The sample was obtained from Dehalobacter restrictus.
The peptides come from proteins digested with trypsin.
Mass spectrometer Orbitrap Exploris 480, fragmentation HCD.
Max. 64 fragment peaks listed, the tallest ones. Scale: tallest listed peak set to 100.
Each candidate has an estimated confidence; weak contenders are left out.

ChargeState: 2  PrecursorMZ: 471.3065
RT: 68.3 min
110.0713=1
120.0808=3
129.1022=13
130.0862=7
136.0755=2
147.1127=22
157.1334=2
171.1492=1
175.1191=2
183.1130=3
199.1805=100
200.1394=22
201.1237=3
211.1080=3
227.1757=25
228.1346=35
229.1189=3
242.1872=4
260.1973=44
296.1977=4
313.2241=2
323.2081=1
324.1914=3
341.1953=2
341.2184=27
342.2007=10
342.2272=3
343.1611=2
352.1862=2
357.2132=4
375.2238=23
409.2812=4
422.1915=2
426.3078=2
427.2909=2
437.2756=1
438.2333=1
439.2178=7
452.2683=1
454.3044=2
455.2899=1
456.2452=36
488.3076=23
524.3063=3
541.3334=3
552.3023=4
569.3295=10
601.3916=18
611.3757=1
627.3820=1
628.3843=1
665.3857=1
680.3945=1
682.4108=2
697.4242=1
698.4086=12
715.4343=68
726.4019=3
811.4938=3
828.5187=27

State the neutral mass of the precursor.
940.598 Da, found by subtracting 1.00728 from the m/z and multiplying the difference by 2.

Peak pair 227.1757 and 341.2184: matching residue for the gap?
Here the gap is 114.0427, a match for asparagine (N) with its residue mass of 114.0429.

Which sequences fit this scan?
#1 LLNLLDIK 0.99

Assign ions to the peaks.
| m/z | ion |
|---|---|
| 199.1805 | a2 |
| 715.4343 | y6 |
| 260.1973 | y2 |
| 456.2452 | internal NLLD |
| 228.1346 | internal LN |
| 341.2184 | b3 |
| 828.5187 | y7 |
| 227.1757 | b2 |
| 488.3076 | y4 |
| 375.2238 | y3 |
| 147.1127 | y1 |
| 200.1394 | internal LN-CO |
| 601.3916 | y5 |
| 129.1022 | y1-H2O |
| 698.4086 | y6-NH3 |
| 342.2007 | internal LLD |
| 130.0862 | y1-NH3 |
| 357.2132 | y3-H2O |
| 242.1872 | y2-H2O |
| 201.1237 | internal LD-CO |
| 811.4938 | y7-NH3 |
| 229.1189 | internal LD |
| 324.1914 | b3-NH3 |
| 313.2241 | a3 |
| 454.3044 | b4 |
| 426.3078 | a4 |
| 682.4108 | b6 |
| 455.2899 | internal LLDI |
| 437.2756 | b4-NH3 |
| 697.4242 | y6-H2O |
| 323.2081 | b3-H2O |
| 665.3857 | b6-NH3 |

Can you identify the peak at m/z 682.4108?
The ion b6 gives the peak at m/z 682.4108; it corresponds to the first 6 residues (LLNLLD), charge 1+.